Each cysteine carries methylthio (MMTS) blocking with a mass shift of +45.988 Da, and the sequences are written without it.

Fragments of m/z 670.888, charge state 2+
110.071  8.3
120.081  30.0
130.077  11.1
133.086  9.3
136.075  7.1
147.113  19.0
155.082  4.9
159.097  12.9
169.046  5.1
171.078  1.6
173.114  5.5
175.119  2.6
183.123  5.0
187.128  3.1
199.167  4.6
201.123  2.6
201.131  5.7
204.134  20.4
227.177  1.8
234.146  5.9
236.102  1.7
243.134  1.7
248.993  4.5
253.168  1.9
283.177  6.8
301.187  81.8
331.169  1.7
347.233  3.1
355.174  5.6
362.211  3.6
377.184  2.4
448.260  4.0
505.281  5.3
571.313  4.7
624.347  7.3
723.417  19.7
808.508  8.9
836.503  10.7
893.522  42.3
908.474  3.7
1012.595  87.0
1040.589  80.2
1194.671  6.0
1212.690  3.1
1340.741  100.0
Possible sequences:
* [+26.0157]-RGDIVGVIGFPGK 0.60
* anything else 0.40
Peak assignments: 120.081 [Imm-F]; 147.113 [y1]; 155.082 [int. PG]; 183.123 [b1]; 204.134 [y2]; 283.177 [y3-H2O]; 301.187 [y3]; 355.174 [b3]; 362.211 [b7++]; 448.260 [y4]; 505.281 [y5]; 571.313 [y12-NH3++]; 624.347 [b6]; 723.417 [b7]; 808.508 [a8]; 836.503 [b8]; 893.522 [b9]; 1012.595 [a10]; 1040.589 [b10]; 1194.671 [b12]

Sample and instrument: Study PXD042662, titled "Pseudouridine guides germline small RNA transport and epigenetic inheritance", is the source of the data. The biological material was derived from Arabidopsis thaliana. Sample conditions: extract: anti-GFP immunoprecipitation. Proteins were proteolysed with trypsin. Tandem mass spectra were obtained on Orbitrap Exploris 480.